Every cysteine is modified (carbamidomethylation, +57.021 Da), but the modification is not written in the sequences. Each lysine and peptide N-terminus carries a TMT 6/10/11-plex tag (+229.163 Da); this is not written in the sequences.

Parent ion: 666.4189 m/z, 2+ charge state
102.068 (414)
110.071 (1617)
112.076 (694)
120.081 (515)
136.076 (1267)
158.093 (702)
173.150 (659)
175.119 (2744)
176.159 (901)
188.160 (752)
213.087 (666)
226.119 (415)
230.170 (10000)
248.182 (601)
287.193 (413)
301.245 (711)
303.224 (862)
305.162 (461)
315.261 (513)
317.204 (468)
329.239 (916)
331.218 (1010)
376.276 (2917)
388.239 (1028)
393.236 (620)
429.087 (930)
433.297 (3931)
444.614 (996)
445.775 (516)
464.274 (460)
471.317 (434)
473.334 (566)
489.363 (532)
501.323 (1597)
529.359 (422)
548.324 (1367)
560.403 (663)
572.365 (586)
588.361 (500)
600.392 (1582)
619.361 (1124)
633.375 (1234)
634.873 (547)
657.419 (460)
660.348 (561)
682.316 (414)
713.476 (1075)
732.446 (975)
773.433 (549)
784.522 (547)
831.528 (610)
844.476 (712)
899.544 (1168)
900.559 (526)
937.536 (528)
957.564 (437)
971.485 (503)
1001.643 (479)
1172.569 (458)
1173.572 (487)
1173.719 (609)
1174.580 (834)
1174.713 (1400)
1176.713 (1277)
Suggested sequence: TGIVLAN[+0.9840]GK
Match confidence: 99%
Mods: deamidation on N7
Calculated mass: 1330.8226 Da
Precursor mass error: +0.5 ppm
Intensity explained: 45%
Bond coverage: 8 of 8
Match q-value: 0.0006
Order not shown by the fragments: none
Assignments: 376.28 [y1+] | 433.30 [y2+] | 548.32 [y3+] | 619.36 [y4+] | 732.45 [y5+] | 331.22 [b1+] | 388.24 [b2+] | 501.32 [b3+] | 600.39 [b4+] | 713.48 [b5+] | 899.54 [b7+] | 303.22 [a1+] | 657.42 [precursor-H2O++] | 230.17 [intact tag]

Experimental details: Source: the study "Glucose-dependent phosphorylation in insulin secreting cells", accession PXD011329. The sample was obtained from Rattus norvegicus. Experimental condition: strain: INS-1E; material: cell lysate; medium: Krebs-Ringer bicarbonate HEPES buffer; multiplexed conditions: high glucose 16.7 mM and low glucose 2.5 mM at 5, 30 and 60 min. Cleaved with trypsin. Data acquired on LTQ Orbitrap Elite.